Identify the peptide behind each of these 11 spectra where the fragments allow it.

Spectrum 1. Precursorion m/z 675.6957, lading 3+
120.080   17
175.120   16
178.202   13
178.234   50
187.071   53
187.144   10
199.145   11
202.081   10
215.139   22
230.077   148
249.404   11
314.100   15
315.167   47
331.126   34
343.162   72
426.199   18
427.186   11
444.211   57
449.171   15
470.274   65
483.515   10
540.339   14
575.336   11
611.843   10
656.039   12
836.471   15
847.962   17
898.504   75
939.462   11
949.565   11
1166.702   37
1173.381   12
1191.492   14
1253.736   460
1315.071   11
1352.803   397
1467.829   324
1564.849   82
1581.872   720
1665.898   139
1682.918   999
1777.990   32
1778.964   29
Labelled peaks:
| m/z | ion |
|---|---|
| 1682.918 | y15 |
| 1581.872 | y14 |
| 1253.736 | y11 |
| 1352.803 | y12 |
| 1467.829 | y13 |
| 230.077 | b2 |
| 1665.898 | y15-NH3 |
| 1564.849 | y14-NH3 |
| 898.504 | y16(2+) |
| 343.162 | b3 |
| 470.274 | y4 |
| 444.211 | b4 |
| 315.167 | a3 |
| 1166.702 | y10 |
| 331.126 | int. TND |
| 1777.990 | y16-H2O |
| 1778.964 | y16-NH3 |
| 215.139 | int. LT |
| 426.199 | b4-H2O |
| 175.120 | y1 |
| 836.471 | y7-NH3 |
| 540.339 | y9(2+) |
| 949.565 | y8-NH3 |
| 575.336 | y10-NH3(2+) |
| 202.081 | a2 |
| 187.144 | int. LT-CO |
Putative peptide: (carb)-GELTNDVSSLLQVRPPTR [85%]
Molecular formula: C85H145N27O30 | Precursor error: +0.1 ppm | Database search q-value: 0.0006 | Taxon: Trichoplusia ni | Neutral mass: 2024.065 Da

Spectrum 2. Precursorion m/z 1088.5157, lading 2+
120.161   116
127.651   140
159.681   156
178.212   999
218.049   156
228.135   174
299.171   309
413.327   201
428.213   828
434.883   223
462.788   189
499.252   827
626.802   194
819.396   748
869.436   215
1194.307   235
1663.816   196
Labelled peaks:
| m/z | ion |
|---|---|
| 428.213 | b4 |
| 499.252 | b5 |
| 819.396 | y7 |
| 299.171 | b3 |
| 869.436 | b8 |
| 228.135 | b2 |
Putative peptide: (carb)-ALAEAIQEATAMNPDMTVEK [40%]
Neutral mass: 2175.017 Da

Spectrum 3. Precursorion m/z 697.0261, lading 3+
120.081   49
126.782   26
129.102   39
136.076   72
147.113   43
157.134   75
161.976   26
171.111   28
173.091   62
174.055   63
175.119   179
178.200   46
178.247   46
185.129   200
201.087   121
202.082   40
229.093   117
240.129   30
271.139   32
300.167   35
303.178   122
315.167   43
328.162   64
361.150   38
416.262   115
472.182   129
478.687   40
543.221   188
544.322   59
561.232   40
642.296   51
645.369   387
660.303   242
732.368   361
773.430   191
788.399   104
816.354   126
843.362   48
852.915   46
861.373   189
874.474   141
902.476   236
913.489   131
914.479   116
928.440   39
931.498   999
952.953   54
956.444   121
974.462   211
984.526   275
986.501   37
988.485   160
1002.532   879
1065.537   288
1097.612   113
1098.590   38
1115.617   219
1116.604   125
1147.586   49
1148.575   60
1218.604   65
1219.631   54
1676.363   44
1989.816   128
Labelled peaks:
| m/z | ion |
|---|---|
| 931.498 | y8 |
| 1002.532 | y9 |
| 645.369 | y5 |
| 984.526 | y9-H2O |
| 660.303 | b6 |
| 1115.617 | y10 |
| 974.462 | b9 |
| 185.129 | int. LA |
| 773.430 | y6 |
| 861.373 | b8 |
| 543.221 | b5-H2O |
| 175.119 | y1 |
| 874.474 | y7 |
| 913.489 | y8-H2O |
| 472.182 | b4-H2O |
| 303.178 | y2 |
| 201.087 | b2 |
| 956.444 | b9-H2O |
| 914.479 | y8-NH3 |
| 416.262 | y3 |
| 1097.612 | y10-H2O |
| 157.134 | int. LA-CO |
| 173.091 | a2 |
| 544.322 | y4 |
| 642.296 | b6-H2O |
| 843.362 | b8-H2O |
| 315.167 | int. SNI |
| 202.082 | int. SN |
| 561.232 | b5 |
| 361.150 | int. AAW(diox) |
| 1098.590 | y10-NH3 |
| 171.111 | int. AV |
Putative peptide: EAAW(diox)AVSNILAGTQTQIQR [90%]
Molecular formula: C89H145N27O31 | Precursor error: -1.7 ppm | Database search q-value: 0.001 | Taxon: Trichoplusia ni | Neutral mass: 2088.056 Da

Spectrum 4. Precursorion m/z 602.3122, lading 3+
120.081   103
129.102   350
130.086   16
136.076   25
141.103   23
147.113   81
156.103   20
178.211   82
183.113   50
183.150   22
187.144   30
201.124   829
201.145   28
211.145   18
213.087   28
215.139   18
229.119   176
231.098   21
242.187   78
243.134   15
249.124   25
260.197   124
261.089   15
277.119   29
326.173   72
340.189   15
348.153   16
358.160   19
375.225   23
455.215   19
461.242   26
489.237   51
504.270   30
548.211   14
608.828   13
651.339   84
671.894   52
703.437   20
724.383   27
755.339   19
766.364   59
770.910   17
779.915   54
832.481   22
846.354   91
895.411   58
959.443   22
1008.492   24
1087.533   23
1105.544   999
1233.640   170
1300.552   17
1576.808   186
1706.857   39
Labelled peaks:
| m/z | ion |
|---|---|
| 1105.544 | y9 |
| 201.124 | a2 |
| 129.102 | y1-H2O |
| 1576.808 | y13 |
| 229.119 | b2 |
| 1233.640 | y10 |
| 260.197 | y2 |
| 120.081 | immonium F |
| 651.339 | y5 |
| 147.113 | y1 |
| 242.187 | y2-H2O |
| 326.173 | y5(2+) |
| 766.364 | y6 |
| 895.411 | y7 |
| 779.915 | y13-H2O(2+) |
| 504.270 | y4 |
| 187.144 | int. TL-CO |
| 277.119 | int. FE |
| 213.087 | int. ET-H2O |
| 724.383 | y12(2+) |
| 249.124 | int. FE-CO |
| 1008.492 | y8 |
| 1087.533 | y9-H2O |
| 375.225 | y3 |
| 183.150 | int. PL-CO |
| 231.098 | int. ET |
| 455.215 | int. PLED |
| 358.160 | b3 |
| 211.145 | int. PL |
| 215.139 | int. TL |
| 130.086 | y1-NH3 |
| 243.134 | int. LE |
| 340.189 | int. PLE |
Putative peptide: DLETLKPLEDFEN(deam)LK [99%]
Molecular formula: C81H129N17O29 | Precursor error: +0.3 ppm | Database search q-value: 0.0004 | Taxon: Trichoplusia ni | Neutral mass: 1803.915 Da

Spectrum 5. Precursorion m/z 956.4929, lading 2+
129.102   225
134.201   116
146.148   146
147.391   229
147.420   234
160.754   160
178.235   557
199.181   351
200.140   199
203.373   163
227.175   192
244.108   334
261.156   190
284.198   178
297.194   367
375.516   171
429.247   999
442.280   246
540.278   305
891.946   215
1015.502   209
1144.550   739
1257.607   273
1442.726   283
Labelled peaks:
| m/z | ion |
|---|---|
| 429.247 | y4 |
| 1144.550 | y11 |
| 297.194 | int. PAK |
| 199.181 | a2 |
| 244.108 | int. GW |
| 540.278 | y5-H2O |
| 1442.726 | y14 |
| 1015.502 | y10 |
| 200.140 | int. AK |
| 227.175 | b2 |
| 261.156 | y2 |
| 284.198 | b3 |
Putative peptide: LIGWGQIQ(deam)GGETIEPAKN [90%]
Molecular formula: C85H134N22O28 | Precursor error: -1.3 ppm | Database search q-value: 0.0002 | Neutral mass: 1910.971 Da

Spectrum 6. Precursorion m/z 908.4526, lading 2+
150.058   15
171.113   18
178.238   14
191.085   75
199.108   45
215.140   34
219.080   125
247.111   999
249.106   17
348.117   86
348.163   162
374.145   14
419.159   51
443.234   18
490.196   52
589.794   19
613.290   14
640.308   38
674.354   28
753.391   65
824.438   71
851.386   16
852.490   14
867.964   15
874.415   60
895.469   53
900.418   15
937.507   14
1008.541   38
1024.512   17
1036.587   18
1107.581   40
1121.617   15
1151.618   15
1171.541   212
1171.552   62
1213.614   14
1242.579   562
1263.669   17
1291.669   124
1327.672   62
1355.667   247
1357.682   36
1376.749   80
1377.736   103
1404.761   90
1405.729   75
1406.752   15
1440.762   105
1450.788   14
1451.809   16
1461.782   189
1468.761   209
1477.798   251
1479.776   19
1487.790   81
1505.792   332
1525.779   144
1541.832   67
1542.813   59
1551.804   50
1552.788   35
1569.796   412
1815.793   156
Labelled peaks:
| m/z | ion |
|---|---|
| 247.111 | y2 |
| 1242.579 | b12 |
| 1569.796 | b15 |
| 1505.792 | b15-CH4SO |
| 1355.667 | b13 |
| 1171.541 | b11 |
| 1468.761 | b14 |
| 348.163 | y3 |
| 219.080 | b2 |
| 1291.669 | b13-CH4SO |
| 348.117 | b3 |
| 191.085 | a2 |
| 1327.672 | a13 |
| 874.415 | b8 |
| 490.196 | b5 |
| 419.159 | b4 |
| 1551.804 | b15-H2O |
| 199.108 | int. TP |
| 1552.788 | b15-NH3 |
| 215.140 | int. LT |
| 443.234 | y4-H2O |
| 171.113 | int. TP-CO |
| 150.058 | y1 |
| 1213.614 | y11 |
| 1450.788 | y14-H2O |
Putative peptide: M(ox)AEAALDRPAEALLTPM [99%]
Molecular formula: C77H130N20O26S2 | Precursor error: -0.0 ppm | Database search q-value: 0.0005 | Taxon: Trichoplusia ni | Neutral mass: 1814.891 Da

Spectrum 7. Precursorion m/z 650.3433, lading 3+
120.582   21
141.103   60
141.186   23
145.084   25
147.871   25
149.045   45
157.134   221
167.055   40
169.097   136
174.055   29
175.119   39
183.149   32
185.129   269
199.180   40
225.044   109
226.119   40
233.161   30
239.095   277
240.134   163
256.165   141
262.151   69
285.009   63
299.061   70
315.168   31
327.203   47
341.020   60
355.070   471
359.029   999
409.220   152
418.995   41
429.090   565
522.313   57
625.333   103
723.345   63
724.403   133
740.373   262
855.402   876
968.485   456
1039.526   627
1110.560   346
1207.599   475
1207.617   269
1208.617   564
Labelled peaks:
| m/z | ion |
|---|---|
| 855.402 | y6 |
| 1039.526 | y8 |
| 968.485 | y7 |
| 1110.560 | y9 |
| 185.129 | b2 |
| 1207.617 | y10 |
| 740.373 | y5 |
| 157.134 | a2 |
| 240.134 | int. PAA |
| 409.220 | y3 |
| 256.165 | b3 |
| 169.097 | int. PA |
| 724.403 | b9-H2O |
| 625.333 | b8-H2O |
| 262.151 | y2 |
| 723.345 | y5-NH3 |
| 141.103 | int. PA-CO |
| 327.203 | b4 |
| 175.119 | y1 |
| 315.168 | int. AATA |
Putative peptide: ALAATAGSVPAALDW(diox)IFSR [90%]
Molecular formula: C88H137N23O27 | Precursor error: +1.4 ppm | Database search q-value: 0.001 | Taxon: Trichoplusia ni | Neutral mass: 1948.008 Da

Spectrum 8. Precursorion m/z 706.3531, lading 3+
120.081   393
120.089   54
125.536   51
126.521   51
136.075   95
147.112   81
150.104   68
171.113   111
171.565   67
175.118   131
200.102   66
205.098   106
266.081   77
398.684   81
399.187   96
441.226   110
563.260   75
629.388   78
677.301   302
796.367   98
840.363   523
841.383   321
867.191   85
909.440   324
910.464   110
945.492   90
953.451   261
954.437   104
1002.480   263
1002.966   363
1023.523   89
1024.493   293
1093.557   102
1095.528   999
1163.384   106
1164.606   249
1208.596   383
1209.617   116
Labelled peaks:
| m/z | ion |
|---|---|
| 1095.528 | y9 |
| 840.363 | y6 |
| 1208.596 | y10 |
| 909.440 | b9 |
| 677.301 | y5 |
| 1024.493 | y8 |
| 1002.480 | y18(2+) |
| 953.451 | y7 |
| 1164.606 | b12 |
| 175.118 | y1 |
| 171.113 | b2 |
| 1093.557 | b11 |
| 796.367 | b8 |
| 136.075 | immonium Y |
| 398.684 | b8(2+) |
| 563.260 | y4 |
| 200.102 | int. AQ |
Putative peptide: IGAQSSN(deam)HLIAAIYNEQMR [85%]; else IGAQ(deam)SSNHLIAAIYNEQMR [15%]
Molecular formula: C90H145N27O30S | Precursor error: +0.2 ppm | Taxon: Trichoplusia ni | Neutral mass: 2116.037 Da

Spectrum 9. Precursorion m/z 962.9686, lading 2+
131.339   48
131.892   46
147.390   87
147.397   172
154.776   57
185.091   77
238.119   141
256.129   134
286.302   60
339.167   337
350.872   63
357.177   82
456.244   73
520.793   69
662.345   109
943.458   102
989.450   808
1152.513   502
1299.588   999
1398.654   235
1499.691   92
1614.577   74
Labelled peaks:
| m/z | ion |
|---|---|
| 1299.588 | y11 |
| 989.450 | y9 |
| 1152.513 | y10 |
| 1398.654 | y12 |
| 238.119 | int. PSA-H2O |
| 256.129 | int. PSA |
| 662.345 | y6 |
| 1499.691 | y13 |
| 357.177 | int. PSAT |
| 185.091 | int. PS |
| 456.244 | int. PSATV |
Putative peptide: AVPSATVFYPS(fo)DAVSTER [35%]
Neutral mass: 1923.923 Da

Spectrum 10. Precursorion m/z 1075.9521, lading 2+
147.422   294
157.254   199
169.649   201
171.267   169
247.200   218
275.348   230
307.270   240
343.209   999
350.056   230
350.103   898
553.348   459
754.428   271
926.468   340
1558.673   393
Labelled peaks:
| m/z | ion |
|---|---|
| 343.209 | y3 |
| 350.103 | b3 |
| 553.348 | y5 |
| 1558.673 | y15 |
| 926.468 | y9 |
| 754.428 | y7 |
Putative peptide: SM(ox)DLESDSNNN(deam)GDSNPLPAR selected as M+1 [70%]; else SM(ox)DLESDSN(deam)NNGDSNPLPAR selected as M+1 [10%]; else SM(ox)DLESDSNN(deam)NGDSNPLPAR selected as M+1 [5%]
Taxon: Trichoplusia ni | Neutral mass: 2149.890 Da (M+1 peak)

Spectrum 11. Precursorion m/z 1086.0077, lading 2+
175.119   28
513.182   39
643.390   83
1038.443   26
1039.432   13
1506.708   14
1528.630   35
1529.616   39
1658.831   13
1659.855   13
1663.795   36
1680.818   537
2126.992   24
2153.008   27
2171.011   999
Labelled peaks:
| m/z | ion |
|---|---|
| 2171.011 | parent |
| 643.390 | y6 |
| 513.182 | b4 |
| 1528.630 | b14 |
| 175.119 | y1 |
| 1658.831 | y16 |
Putative peptide: MLMDPMGGIVMTNDGNAILR plus a sodium ion in place of a proton (+21.982 Da), site not determined [40%]
Neutral mass: 2170.001 Da

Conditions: Species listed for the study: Spodoptera frugiperda and Trichoplusia ni. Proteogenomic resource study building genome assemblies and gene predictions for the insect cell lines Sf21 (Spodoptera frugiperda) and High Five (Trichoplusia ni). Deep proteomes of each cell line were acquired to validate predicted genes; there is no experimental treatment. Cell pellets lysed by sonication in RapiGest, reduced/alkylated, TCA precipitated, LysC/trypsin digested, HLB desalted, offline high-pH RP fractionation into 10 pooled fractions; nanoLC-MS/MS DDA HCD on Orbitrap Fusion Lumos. Protein digestion was performed with trypsin. The peak lists were processed by MaxQuant, which moves fragments of known charge to their 1+ m/z.